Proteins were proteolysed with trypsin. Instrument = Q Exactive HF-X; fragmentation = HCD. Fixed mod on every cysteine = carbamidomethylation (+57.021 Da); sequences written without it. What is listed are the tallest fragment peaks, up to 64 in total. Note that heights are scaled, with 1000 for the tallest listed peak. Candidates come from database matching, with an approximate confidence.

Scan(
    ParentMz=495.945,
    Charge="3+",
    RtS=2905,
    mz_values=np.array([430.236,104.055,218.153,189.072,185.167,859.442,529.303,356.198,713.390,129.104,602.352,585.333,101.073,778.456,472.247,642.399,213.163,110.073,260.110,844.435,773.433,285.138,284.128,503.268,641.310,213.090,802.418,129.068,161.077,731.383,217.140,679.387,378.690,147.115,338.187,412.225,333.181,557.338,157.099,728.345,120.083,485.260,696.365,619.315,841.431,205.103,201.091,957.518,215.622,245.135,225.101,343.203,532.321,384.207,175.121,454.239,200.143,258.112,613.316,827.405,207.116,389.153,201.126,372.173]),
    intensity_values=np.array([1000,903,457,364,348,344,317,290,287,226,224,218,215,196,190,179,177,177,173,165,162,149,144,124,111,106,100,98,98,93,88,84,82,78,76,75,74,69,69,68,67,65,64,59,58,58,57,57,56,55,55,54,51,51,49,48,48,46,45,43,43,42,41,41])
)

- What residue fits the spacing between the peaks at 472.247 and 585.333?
  The gap amounts to 113.086; the matching residue is leucine or isoleucine (L/I) at residue mass 113.084.

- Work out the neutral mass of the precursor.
  From (m/z − 1.00728) × 3 we get 1484.813 Da.

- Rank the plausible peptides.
  1. KVDELQMLVPDAK 99%

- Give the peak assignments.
  y1 +K 147.115 | y2 +A 218.153 | y3 +D 333.181 | y4 +P 430.236 | y4^2+ 215.622 | y5 +V 529.303 | y7 +ML 773.433 | b3 +KVD 343.203 | b4 +E 472.247 | b5 +L 585.333 | b6 +Q 713.390 | b7 +M 844.435 | b8 +L 957.518 | y1-H2O 129.104 | y2-H2O 200.143 | y2-NH3 201.126 | y4-H2O 412.225 | b4-H2O 454.239 | b6-NH3 696.365 | b7-NH3 827.405 | a5 557.338 | LV-CO internal 185.167 | PD internal 213.090 | LV internal 213.163 | ML-CO internal 217.140 | ML internal 245.135 | QM internal 260.110 | PDA internal 284.128 | immonium Q 101.073 | immonium M 104.055

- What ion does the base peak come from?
  m/z: 430.236 | Ion: y4 | Description: the last 4 residues (PDAK), charge 1+

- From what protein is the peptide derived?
  Transcription-repair-coupling factor (mfd, A0AAW8R9C1, Carnobacterium divergens), residues 846 to 858.